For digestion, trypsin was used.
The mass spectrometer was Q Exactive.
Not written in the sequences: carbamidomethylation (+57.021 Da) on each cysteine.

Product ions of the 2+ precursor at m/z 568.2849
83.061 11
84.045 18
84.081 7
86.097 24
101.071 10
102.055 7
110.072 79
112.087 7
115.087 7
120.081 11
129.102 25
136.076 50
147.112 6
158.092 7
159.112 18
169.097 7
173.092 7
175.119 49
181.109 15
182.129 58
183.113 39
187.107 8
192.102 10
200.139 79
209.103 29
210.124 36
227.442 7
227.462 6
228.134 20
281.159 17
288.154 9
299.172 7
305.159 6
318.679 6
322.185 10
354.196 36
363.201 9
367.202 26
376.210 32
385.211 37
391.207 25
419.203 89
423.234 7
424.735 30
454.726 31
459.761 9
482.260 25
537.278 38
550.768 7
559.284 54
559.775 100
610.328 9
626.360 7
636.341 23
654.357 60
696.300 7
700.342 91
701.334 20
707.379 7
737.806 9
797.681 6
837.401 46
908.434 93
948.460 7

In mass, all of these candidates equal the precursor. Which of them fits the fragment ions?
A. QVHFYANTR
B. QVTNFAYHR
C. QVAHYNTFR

QVAHYNTFR, option C.

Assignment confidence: 99%
Fragment assignments:
84.045 → Q-NH3 immonium
101.071 → a1
110.072 → H immonium
112.087 → R-NH3 immonium
120.081 → F immonium
136.076 → Y immonium
158.092 → y1-NH3
175.119 → y1
181.109 → internal AH-CO
200.139 → a2
209.103 → internal AH
210.124 → b2-H2O
228.134 → b2
281.159 → b3-H2O
299.172 → b3
305.159 → y2-NH3
322.185 → y2
419.203 → y6^2
423.234 → y3
454.726 → y7^2
537.278 → y4
559.284 → prec-H2O^2
559.775 → prec-NH3^2
700.342 → y5
837.401 → y6
908.434 → y7